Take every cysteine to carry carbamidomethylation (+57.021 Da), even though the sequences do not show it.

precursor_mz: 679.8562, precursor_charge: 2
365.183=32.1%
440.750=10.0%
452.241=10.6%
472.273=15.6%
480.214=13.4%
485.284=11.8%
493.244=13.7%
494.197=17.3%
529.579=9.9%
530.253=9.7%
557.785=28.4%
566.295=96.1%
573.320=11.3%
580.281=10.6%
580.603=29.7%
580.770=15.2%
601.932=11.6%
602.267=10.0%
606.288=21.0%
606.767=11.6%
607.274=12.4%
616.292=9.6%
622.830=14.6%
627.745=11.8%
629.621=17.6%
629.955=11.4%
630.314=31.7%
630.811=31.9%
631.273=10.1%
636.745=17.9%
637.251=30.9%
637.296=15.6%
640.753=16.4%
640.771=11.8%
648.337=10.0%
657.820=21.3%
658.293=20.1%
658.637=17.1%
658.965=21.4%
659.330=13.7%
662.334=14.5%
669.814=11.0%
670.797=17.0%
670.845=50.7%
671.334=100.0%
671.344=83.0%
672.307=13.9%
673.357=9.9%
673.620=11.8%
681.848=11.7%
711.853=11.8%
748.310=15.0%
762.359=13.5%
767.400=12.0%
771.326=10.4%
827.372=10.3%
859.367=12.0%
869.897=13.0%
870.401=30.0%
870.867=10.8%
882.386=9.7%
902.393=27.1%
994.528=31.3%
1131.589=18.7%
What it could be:
- NLPVRPTTDMSK 85%
- NLPVRPTTDM(+15.99)AK 5%
Error: -3.3 ppm
Explained intensity: 29%
Backbone bonds with an ion: 4 of 11
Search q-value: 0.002
Order not shown by the fragments: P3-T8, M10-K12
Peak assignments, assuming the first: y3 365.183; y4 480.214; y10 1131.589; y10^2 566.295; y11^2 622.830; b9 994.528; y10-17^2 557.785; precursor-18^2 670.845; precursor-17^2 671.344

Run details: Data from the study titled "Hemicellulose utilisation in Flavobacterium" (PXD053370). Sample species: Flavobacterium sp. F52. Experimental condition: material: whole cells; medium: minimal A medium with glucose. The digest was prepared with trypsin. Instrument: Orbitrap Fusion.